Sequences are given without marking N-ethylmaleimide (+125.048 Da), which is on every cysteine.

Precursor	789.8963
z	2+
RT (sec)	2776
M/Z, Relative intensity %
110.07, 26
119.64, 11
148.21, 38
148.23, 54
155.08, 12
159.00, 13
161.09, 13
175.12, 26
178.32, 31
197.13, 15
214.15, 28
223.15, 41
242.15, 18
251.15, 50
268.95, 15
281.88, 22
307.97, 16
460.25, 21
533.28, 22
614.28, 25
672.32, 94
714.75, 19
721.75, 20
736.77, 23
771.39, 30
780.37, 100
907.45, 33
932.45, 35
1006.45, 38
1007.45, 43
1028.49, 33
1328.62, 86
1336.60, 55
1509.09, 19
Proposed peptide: HINSVLAGDPDIGDR - probable, 90%
Modified residues: none
Molecular formula: C66H107N21O24
Theoretical neutral mass: 1577.7798 Da
Precursor mass error: -1.1 ppm
Observed mass: 1577.778 Da
Annotated peaks:
110.07 imm H
175.12 y1
223.15 a2
242.15 internal LAG
251.15 b2
460.25 y4
533.28 b5-H2O
672.32 y6
907.45 b9
1028.49 y10
1328.62 y13

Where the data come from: Species in the dataset: Yarrowia lipolytica and Rhodotorula toruloides. Conditions of this sample: strain: IFO0880; material: cells; method: label-free data-dependent acquisition, Orbitrap Fusion Lumos. The enzyme used for digestion was trypsin. Tandem mass spectra were obtained by HCD.